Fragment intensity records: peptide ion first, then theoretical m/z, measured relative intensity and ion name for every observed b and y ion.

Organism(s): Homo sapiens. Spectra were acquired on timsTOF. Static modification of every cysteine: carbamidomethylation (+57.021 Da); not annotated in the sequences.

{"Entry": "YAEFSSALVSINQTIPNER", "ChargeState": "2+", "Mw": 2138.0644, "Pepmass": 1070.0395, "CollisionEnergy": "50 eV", "mass_to_charge": [511.219,515.257,598.251,628.341,685.283,729.389,971.490,1084.575,1171.607,1270.675,1383.759], "relInt": [999,496,307,426,398,356,426,363,293,196,140], "ann": ["b4","y4","b5","y5","b6","y6","y8","y9","y10","y11","y12"]}

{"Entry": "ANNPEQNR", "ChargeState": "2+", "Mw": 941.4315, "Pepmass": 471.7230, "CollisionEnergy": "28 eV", "mass_to_charge": [186.087,300.130,397.183,417.220,546.263,643.316,757.359,768.327], "relInt": [571,451,466,631,421,999,195,225], "ann": ["b2","b3","b4","y3","y4","y5","y6","b7"]}

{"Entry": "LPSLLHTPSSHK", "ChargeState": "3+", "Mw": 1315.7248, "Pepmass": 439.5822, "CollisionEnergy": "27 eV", "mass_to_charge": [284.172,298.176,411.260,453.743,510.285,553.801,555.289,602.328,656.336,793.395,906.479,1019.563], "relInt": [805,633,474,539,525,999,460,129,381,309,338,180], "ann": ["y2","b3","b4","y8 2+","y9 2+","y10 2+","y5","y11 2+","y6","y7","y8","y9"]}

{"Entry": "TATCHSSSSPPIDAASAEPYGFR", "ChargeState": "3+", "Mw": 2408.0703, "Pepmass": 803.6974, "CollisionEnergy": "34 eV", "mass_to_charge": [320.166,508.709,534.759,557.235,592.273,613.777,639.325,671.291,697.341,706.809,742.328,745.293,745.867,768.367,785.844,839.405,919.357,926.437,997.474,1068.511,1113.463,1183.538,1226.547,1296.622,1341.574], "relInt": [999,558,580,727,345,441,793,779,632,735,485,367,713,323,448,360,478,411,228,272,176,389,73,279,176], "ann": ["y5 2+","b10 2+","y10 2+","b11 2+","y11 2+","b12 2+","y5","b13 2+","y13 2+","b14 2+","b15 2+","b7","y14 2+","y6","b16 2+","y7","b9","y8","y9","y10","b11","y11","b12","y12","b13"]}

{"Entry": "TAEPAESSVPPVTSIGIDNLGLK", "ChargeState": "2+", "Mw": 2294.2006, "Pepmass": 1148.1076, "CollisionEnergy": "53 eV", "mass_to_charge": [317.218,399.187,599.267,659.372,686.299,773.331,829.478,872.400,969.452,1130.642,1165.573,1423.816], "relInt": [746,590,927,602,987,674,999,301,241,385,132,602], "ann": ["y3","b4","b6","y6","b7","b8","y8","b9","b10","y11","b12","y14"]}

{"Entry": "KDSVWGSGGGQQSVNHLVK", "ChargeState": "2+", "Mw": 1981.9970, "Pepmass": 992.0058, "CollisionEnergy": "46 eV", "mass_to_charge": [430.230,616.309,673.330,1109.606,1274.576], "relInt": [999,494,573,270,393], "ann": ["b4","b5","b6","y10","b13"]}

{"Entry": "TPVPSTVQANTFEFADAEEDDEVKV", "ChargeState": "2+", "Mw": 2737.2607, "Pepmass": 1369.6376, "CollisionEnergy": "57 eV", "mass_to_charge": [583.309,589.319,682.377,810.436,833.389,1219.532], "relInt": [999,493,493,619,797,582], "ann": ["b6","y5","b7","b8","y7","y11"]}

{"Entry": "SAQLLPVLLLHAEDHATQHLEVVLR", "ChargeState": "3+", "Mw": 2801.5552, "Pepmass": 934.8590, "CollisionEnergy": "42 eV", "mass_to_charge": [287.135,400.219,513.303,809.421,865.525,877.950,934.492,991.034,1097.111,1145.637,1202.179,1258.721], "relInt": [538,999,776,553,492,569,446,507,377,945,361,661], "ann": ["b3","b4","b5","y14 2+","y7","y15 2+","y16 2+","y17 2+","y19 2+","y20 2+","y21 2+","y22 2+"]}

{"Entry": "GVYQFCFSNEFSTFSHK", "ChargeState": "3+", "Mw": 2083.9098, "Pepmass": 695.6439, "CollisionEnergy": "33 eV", "mass_to_charge": [284.172,320.160,371.204,448.219,518.272,548.757,595.287,619.320,665.807,706.352,745.822,755.318,819.356,853.420,883.386,902.387,964.917,982.463,1096.506,1183.538,1232.504,1330.606], "relInt": [587,587,236,526,770,229,320,999,579,633,938,374,595,778,480,473,381,595,389,694,168,183], "ann": ["y2","b3","y3","b4","y4","y9 2+","b5","y5","y11 2+","y6","y12 2+","b6","y13 2+","y7","y14 2+","b7","y15 2+","y8","y9","y10","b10","y11"]}

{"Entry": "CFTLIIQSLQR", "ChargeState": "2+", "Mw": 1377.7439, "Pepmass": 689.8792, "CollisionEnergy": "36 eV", "mass_to_charge": [308.106,409.154,503.294,522.238,631.352,635.322,744.436,857.520,970.604,1071.652], "relInt": [843,599,655,821,555,233,988,943,999,955], "ann": ["b2","b3","y4","b4","y5","b5","y6","y7","y8","y9"]}

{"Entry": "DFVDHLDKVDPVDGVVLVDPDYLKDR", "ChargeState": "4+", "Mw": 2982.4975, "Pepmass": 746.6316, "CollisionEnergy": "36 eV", "mass_to_charge": [418.241,453.738,485.735,511.251,531.325,592.783,614.257,666.862,690.843,694.388,727.341,776.868,809.415,842.368,851.954,875.936,900.481,906.468,982.012,1021.495,1069.531,1120.563,1184.558,1233.647,1380.679], "relInt": [457,961,951,999,533,856,685,875,295,457,676,628,485,504,552,447,552,818,771,266,361,228,542,438,466], "ann": ["y3","y7 2+","b8 2+","y8 2+","y4","b10 2+","b5","y11 2+","b12 2+","y5","b6","b14 2+","y6","b7","y15 2+","b16 2+","y16 2+","y7","b18 2+","y8","b9","y9","b10","y10","b12"]}

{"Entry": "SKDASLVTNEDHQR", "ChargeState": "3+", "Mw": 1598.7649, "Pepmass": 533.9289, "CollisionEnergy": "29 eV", "mass_to_charge": [331.161,440.236,555.263,602.314,649.305,684.306,798.349,899.397,1111.549], "relInt": [398,183,359,999,281,268,353,444,548], "ann": ["b3","y3","y4","b6","b12 2+","y5","y6","y7","y9"]}